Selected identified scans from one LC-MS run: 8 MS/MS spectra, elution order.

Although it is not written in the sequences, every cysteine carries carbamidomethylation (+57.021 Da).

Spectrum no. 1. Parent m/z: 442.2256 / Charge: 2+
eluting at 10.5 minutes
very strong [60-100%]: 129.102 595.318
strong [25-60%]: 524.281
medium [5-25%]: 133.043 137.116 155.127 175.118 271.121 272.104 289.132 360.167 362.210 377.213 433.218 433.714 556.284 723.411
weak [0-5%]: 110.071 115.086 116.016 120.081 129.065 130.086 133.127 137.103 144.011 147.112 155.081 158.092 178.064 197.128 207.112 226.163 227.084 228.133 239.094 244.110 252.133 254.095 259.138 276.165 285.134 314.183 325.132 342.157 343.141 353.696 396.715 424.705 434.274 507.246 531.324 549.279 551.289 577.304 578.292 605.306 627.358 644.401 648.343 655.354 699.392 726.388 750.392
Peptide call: CKAFTTR 0.99
Error: -1.7 ppm
Measured neutral mass: 882.437 Da
Order taken from the database: none
Fragment annotation: {"120.081": "imm F", "133.043": "a1", "158.092": "y1-NH3", "175.118": "y1", "259.138": "y2-NH3", "271.121": "b2-H2O", "272.104": "b2-NH3", "276.165": "y2", "289.132": "b2", "342.157": "b3-H2O", "343.141": "b3-NH3", "353.696": "y6-NH3++", "360.167": "b3", "362.210": "y6++", "377.213": "y3", "433.218": "parent-H2O++", "433.714": "parent-NH3++", "524.281": "y4", "577.304": "y5-H2O", "578.292": "y5-NH3", "595.318": "y5", "723.411": "y6"}

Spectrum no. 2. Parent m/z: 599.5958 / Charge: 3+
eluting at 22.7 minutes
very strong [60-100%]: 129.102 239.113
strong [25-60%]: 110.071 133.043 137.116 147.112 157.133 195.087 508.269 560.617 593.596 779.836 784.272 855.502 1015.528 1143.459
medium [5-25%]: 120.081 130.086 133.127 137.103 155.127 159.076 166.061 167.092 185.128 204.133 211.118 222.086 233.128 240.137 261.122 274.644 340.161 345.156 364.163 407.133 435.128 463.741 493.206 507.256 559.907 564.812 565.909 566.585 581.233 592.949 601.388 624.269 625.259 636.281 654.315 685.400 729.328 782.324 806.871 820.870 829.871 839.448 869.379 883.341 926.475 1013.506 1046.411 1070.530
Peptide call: THTGEKPYVCMECGK 0.99
Error: -2.0 ppm
Measured neutral mass: 1795.766 Da
Order taken from the database: G4-E5, C10-M11
Fragment annotation: {"110.071": "imm H", "129.102": "y1-H2O", "130.086": "y1-NH3", "133.043": "imm C(cam)", "147.112": "y1", "204.133": "y2", "211.118": "a2", "239.113": "b2", "340.161": "b3", "364.163": "y3", "493.206": "y4", "507.256": "b9++", "565.909": "y14+++", "593.596": "parent-H2O+++", "636.281": "y10++", "654.315": "b6", "779.836": "y13++", "784.272": "y6", "883.341": "y7", "1013.506": "b9", "1046.411": "y8", "1143.459": "y9"}

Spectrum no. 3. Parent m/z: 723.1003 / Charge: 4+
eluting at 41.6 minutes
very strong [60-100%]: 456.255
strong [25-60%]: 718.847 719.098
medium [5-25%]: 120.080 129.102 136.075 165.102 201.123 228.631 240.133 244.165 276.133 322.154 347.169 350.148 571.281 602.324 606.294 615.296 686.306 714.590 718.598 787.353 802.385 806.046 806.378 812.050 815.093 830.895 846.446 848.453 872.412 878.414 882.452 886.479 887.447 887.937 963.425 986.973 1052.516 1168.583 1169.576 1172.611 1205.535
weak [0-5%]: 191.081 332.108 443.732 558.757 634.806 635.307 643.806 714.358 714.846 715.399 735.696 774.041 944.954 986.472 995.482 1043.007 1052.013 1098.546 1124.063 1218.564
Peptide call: EKQEKDKDDLGPDRFSTLTDDPSPR 0.90
Error: -2.3 ppm
Measured neutral mass: 2888.372 Da
Order taken from the database: E1-K7, P12-S16, P22-R25
Fragment annotation: {"120.080": "imm F", "228.631": "y4++", "240.133": "b2-H2O", "332.108": "int(TDD)", "443.732": "b7++", "456.255": "y4", "558.757": "b9++", "571.281": "y5", "606.294": "b10-H2O++", "615.296": "b10++", "634.806": "b11-H2O++", "635.307": "b11-NH3++", "643.806": "b11++", "686.306": "y6", "718.598": "parent-H2O++++", "718.847": "parent-NH3++++", "719.098": "parent-NH3++++ isotope", "787.353": "y7", "802.385": "y14++", "812.050": "b21+++", "830.895": "y15++", "887.447": "y16++", "944.954": "b16++", "986.472": "b17-H2O++", "986.973": "b17-NH3++", "995.482": "b17++", "1043.007": "b18-H2O++", "1052.013": "b18++", "1052.516": "b18++ isotope", "1218.564": "y11-NH3"}

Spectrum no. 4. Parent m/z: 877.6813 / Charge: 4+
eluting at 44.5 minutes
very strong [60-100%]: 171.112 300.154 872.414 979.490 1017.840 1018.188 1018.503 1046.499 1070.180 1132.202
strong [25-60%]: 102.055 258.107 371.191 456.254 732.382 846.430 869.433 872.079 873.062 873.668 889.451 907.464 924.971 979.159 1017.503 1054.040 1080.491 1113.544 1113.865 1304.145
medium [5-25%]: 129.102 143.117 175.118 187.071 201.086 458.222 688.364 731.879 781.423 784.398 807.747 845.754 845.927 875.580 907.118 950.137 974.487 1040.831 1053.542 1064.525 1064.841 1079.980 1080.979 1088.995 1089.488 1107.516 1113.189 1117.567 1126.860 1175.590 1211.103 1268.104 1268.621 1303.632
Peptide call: LGEASDSELADADKASVASEVSTTSSTSKPPTGRR 0.99
Error: -0.3 ppm
Measured neutral mass: 3506.696 Da
Order taken from the database: D11-D13, A15-S16, T23-T32, G33-R34
Fragment annotation: {"102.055": "imm E", "143.117": "a2", "171.112": "b2", "175.118": "y1", "187.071": "int(GE)", "201.086": "int(EA)", "258.107": "int(GEA)", "300.154": "b3", "371.191": "b4", "458.222": "b5", "688.364": "y13++", "731.879": "y14++", "732.382": "y14++ isotope", "781.423": "y15++", "845.754": "y25+++", "845.927": "y16++", "869.433": "y26+++", "889.451": "y17++", "907.118": "y27+++", "924.971": "y18++", "950.137": "y28+++", "974.487": "y19++", "979.159": "y29+++", "979.490": "y29+++ isotope", "1017.503": "y30+++", "1017.840": "y30+++ isotope", "1040.831": "b32+++", "1046.499": "y31+++", "1053.542": "y21++", "1054.040": "y21++ isotope", "1070.180": "y32+++", "1113.189": "y33+++", "1117.567": "y22++", "1132.202": "y34+++", "1268.104": "y25++", "1303.632": "y26++", "1304.145": "y26++ isotope"}

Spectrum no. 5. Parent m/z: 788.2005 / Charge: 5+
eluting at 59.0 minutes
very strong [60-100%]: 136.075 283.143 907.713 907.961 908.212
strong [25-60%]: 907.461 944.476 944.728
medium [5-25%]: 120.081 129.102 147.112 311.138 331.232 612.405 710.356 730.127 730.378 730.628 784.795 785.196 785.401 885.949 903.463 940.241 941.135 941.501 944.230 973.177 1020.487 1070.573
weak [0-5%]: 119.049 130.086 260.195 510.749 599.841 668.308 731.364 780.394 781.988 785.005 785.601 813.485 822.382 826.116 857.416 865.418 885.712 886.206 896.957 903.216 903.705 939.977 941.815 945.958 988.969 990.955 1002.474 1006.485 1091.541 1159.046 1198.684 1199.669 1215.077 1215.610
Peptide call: YFSNRPGPTPGCQLPRPNCPVETLKEQSNPALAIK 0.90
Error: -2.9 ppm
Measured neutral mass: 3935.966 Da
Order taken from the database: Y1-F2, S3-R5, P6-G7, P8-T9, P10-L24, E26-Q27, S28-N29, P30-L32
Fragment annotation: {"120.081": "imm F", "129.102": "y1-H2O", "130.086": "y1-NH3", "136.075": "imm Y", "147.112": "y1", "260.195": "y2", "283.143": "a2", "311.138": "b2", "331.232": "y3", "510.749": "b9++", "599.841": "y11++", "612.405": "y6", "668.308": "b5", "784.795": "parent-NH3^5", "813.485": "y8", "822.382": "b7", "973.177": "y26+++", "1002.474": "b9-H2O", "1020.487": "b9", "1070.573": "y10", "1198.684": "y11"}

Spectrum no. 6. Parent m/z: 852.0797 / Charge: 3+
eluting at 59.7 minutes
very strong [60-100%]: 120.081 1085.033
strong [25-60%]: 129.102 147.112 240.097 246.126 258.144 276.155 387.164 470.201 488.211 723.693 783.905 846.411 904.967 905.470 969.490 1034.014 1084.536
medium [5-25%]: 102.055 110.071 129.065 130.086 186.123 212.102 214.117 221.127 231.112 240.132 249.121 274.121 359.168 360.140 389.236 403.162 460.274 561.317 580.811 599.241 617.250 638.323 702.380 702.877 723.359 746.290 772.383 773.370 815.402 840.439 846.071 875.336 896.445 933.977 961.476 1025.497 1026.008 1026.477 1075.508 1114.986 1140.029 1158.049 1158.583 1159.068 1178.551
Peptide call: [-17.0265]-QQFTEEEIYKDRDSQITAIEK 0.99
Error: -2.4 ppm
Measured neutral mass: 2553.217 Da
Order taken from the database: Q1-Q2, R12-I16
Fragment annotation: {"102.055": "imm E", "120.081": "imm F", "129.102": "y1-H2O", "130.086": "y1-NH3", "147.112": "y1", "212.102": "a2", "221.127": "int(FT-CO)", "231.112": "int(FT-H2O)", "240.097": "b2", "249.121": "int(FT)", "258.144": "y2-H2O", "276.155": "y2", "359.168": "a3", "360.140": "int(TEE)", "387.164": "b3", "389.236": "y3", "460.274": "y4", "470.201": "b4-H2O", "488.211": "b4", "561.317": "y5", "580.811": "y10++", "599.241": "b5-H2O", "617.250": "b5", "638.323": "y11++", "702.380": "y12++", "702.877": "y12++ isotope", "723.359": "y18+++", "723.693": "y18+++ isotope", "746.290": "b6", "772.383": "y19+++", "783.905": "y13++", "840.439": "y14++", "846.071": "parent-H2O+++", "846.411": "parent-NH3+++", "875.336": "b7", "896.445": "y15-NH3++", "904.967": "y15++", "905.470": "y15++ isotope", "969.490": "y16++", "1025.497": "y17-NH3++", "1034.014": "y17++", "1075.508": "y18-H2O++", "1084.536": "y18++", "1085.033": "y18++ isotope", "1140.029": "b19++", "1158.049": "y19++"}

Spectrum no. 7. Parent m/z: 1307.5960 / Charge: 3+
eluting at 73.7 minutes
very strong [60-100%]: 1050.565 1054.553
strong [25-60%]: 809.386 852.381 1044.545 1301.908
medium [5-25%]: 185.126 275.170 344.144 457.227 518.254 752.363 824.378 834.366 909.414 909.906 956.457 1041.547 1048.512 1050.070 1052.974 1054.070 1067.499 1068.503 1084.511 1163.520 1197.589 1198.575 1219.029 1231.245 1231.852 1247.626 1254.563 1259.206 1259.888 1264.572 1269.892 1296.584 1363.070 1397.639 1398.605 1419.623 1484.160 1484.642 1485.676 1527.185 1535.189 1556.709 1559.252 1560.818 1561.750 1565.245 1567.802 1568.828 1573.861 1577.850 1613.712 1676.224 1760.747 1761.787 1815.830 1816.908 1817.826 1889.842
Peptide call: DDILNGSHPVSFDKACEFAGFQCQIQFGPHNEQK 0.90
Error: -0.5 ppm
Measured neutral mass: 3919.766 Da
Order taken from the database: D1-I3, N5-H8, P9-V10, S11-D13, K14-A19, G20-Q22, C23-Q24, P29-H30, N31-E32, Q33-K34
Fragment annotation: {"275.170": "y2", "344.144": "b3", "457.227": "b4", "518.254": "y4", "752.363": "y6", "809.386": "y7", "834.366": "b8-H2O", "852.381": "b8", "909.414": "y15++", "956.457": "y8", "1048.512": "b10", "1084.511": "y9", "1197.589": "y10", "1264.572": "b12-H2O", "1301.908": "parent-NH3+++", "1397.639": "b13", "1485.676": "y12", "1535.189": "y26++", "1556.709": "b27++", "1817.826": "y15"}

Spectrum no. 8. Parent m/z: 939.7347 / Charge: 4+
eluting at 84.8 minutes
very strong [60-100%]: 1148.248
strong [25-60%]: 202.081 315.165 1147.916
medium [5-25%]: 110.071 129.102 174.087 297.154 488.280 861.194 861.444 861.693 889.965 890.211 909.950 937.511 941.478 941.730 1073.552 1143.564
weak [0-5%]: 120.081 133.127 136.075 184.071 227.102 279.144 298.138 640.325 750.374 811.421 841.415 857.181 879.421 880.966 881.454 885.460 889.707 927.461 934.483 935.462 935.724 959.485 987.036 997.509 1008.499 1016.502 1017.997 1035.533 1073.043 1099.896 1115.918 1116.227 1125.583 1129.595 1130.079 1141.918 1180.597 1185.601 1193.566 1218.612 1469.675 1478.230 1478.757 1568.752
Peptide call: NSLPELSRVEANSTLLNVHIVFEGEKEFDQNVK 0.90
Error: -1.8 ppm
Measured neutral mass: 3754.910 Da
Order taken from the database: N1-S2, P4-E10, A11-T14, F22-E23, G24-K26, F28-D29, Q30-K33
Fragment annotation: {"110.071": "imm H", "120.081": "imm F", "129.102": "y1-H2O", "174.087": "a2", "184.071": "b2-H2O", "202.081": "b2", "227.102": "int(PE)", "297.154": "b3-H2O", "298.138": "b3-NH3", "315.165": "b3", "488.280": "y4", "750.374": "y6", "841.415": "y14++", "861.194": "y30++++", "861.444": "y30++++ isotope", "861.693": "y30++++ 2nd isotope", "879.421": "y7", "909.950": "y15++", "935.462": "parent-NH3++++", "959.485": "y16++", "1016.502": "y17++", "1073.043": "y18++", "1125.583": "b10", "1129.595": "y19++", "1147.916": "y30+++", "1148.248": "y30+++ isotope", "1185.601": "y31+++", "1193.566": "y10", "1469.675": "y12", "1568.752": "y13"}

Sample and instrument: This one is from Homo sapiens. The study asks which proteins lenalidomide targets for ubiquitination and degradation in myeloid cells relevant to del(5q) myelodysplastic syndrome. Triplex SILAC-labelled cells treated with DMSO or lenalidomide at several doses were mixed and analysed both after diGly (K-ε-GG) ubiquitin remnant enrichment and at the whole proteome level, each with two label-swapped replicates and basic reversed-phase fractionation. Experimental condition: extract: whole proteome; method: triplex SILAC (light/medium/heavy), basic reversed-phase fractionation, Q Exactive; silac mix: light lenalidomide 1 uM, medium lenalidomide 10 uM, heavy DMSO; fraction: 15. Proteins were digested with trypsin. Fragmentation was done with HCD.